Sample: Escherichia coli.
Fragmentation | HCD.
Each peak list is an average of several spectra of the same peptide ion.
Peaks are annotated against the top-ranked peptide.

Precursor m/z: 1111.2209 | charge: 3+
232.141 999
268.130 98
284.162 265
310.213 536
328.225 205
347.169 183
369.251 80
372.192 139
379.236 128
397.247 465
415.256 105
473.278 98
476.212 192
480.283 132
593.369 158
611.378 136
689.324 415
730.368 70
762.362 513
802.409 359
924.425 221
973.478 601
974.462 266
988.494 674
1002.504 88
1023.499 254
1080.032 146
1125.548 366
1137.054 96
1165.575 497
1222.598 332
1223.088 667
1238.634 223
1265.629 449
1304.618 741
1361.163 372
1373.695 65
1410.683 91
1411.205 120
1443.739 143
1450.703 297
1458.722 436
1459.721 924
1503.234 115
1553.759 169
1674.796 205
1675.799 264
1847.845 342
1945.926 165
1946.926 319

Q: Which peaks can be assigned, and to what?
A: 232.14: y(2) +GR; 347.17: y(3) +D; 476.21: y(4) +E; 689.32: y(6) +NV; 802.41: y(7) +I; 988.49: y(8) +W; 1125.55: y(9) +H; 1238.63: y(10) +L; 1458.72: y(12) +GY; 1674.80: y(14) +SE; 1945.93: y(17) +VGD; 1137.05: y(20)^2 +N[Deamidated]LV; 1223.09: y(22)^2 +N[Deamidated]G; 1304.62: y(23)^2 +Y; 1361.16: y(24)^2 +L; 1410.68: y(25)^2 +V; 328.23: b(3) +LLT; 415.26: b(4) +S; 611.38: b(6) +PV; 1265.63: b(23)^2; 1450.70: y(26)-NH3^2; 310.21: b(3)-H2O; 397.25: b(4)-H2O; 593.37: b(6)-H2O; 284.16: internal SPV; 369.25: internal LVVG; 473.28: internal PVLY; 1411.21: y(25)^2+i; 1675.80: y(14)+i; 1946.93: y(17)+i

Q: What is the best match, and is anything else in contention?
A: LLTSPVLYN[Deamidated]GN[Deamidated]LVVGDSEGYLHWINVEDGR 0.99